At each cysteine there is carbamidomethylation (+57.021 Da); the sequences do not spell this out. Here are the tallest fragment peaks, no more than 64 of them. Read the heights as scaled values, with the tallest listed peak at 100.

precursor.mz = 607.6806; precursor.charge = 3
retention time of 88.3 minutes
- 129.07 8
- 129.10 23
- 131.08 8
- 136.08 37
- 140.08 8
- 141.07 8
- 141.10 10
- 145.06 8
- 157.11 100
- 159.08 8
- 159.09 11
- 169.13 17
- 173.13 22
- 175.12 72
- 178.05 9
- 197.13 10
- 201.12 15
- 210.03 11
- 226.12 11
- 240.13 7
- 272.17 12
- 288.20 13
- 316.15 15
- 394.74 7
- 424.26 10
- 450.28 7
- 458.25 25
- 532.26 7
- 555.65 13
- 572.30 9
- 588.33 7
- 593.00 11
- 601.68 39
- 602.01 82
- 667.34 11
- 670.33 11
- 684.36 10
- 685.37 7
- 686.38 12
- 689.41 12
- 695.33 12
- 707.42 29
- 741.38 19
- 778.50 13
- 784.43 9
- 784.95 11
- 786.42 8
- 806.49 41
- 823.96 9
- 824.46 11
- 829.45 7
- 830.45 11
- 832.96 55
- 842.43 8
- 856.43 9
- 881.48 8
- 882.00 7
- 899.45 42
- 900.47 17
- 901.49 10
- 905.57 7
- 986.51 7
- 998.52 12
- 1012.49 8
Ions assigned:
157.11	y1-H2O
602.01	precursor-NH3³⁺
175.12	y1
832.96	y16²⁺
899.45	y8-NH3
806.49	b8
601.68	precursor-H2O³⁺
707.42	b7
458.25	y3
741.38	y6-NH3
169.13	int(PV-CO)
555.65	y16³⁺
778.50	a8
689.41	b7-H2O
998.52	y9-NH3
686.38	y13²⁺
824.46	y16-NH3²⁺
159.09	imm. W
197.13	int(PV)
684.36	y5-NH3
784.43	y15²⁺
823.96	b16²⁺
131.08	int(GT-CO)
141.07	int(GT-H2O)
842.43	y7-NH3
159.08	int(GT)
145.06	int(GS)
450.28	b4
905.57	b9
394.74	b8-H2O²⁺
Proposed sequence: RPPVLGSVVGTGSRPWR, 0.99
Modifications: none | Formula: C81H133N27O21 | Calculated monoisotopic mass: 1820.0169 Da | Precursor mass error: +1.7 ppm | Matched intensity: 64% | Cleavages seen: 8 of 16 | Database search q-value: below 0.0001 | Taxon: Leishmania tarentolae | Observed mass: 1820.020 Da
Apparently also in the isolation window: SLDLTLYHPR/2 at m/z 607.83, with b2 201.12, y2 272.17, b3 316.15, y4 572.30, y5 685.37, y6 786.42

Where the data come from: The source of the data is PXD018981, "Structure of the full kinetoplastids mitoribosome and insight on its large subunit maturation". Species listed for the study: Leishmania tarentolae and Trypanosoma cruzi cruzi. Protein cleavage by trypsin. How were the spectra acquired? On Q Exactive, using HCD.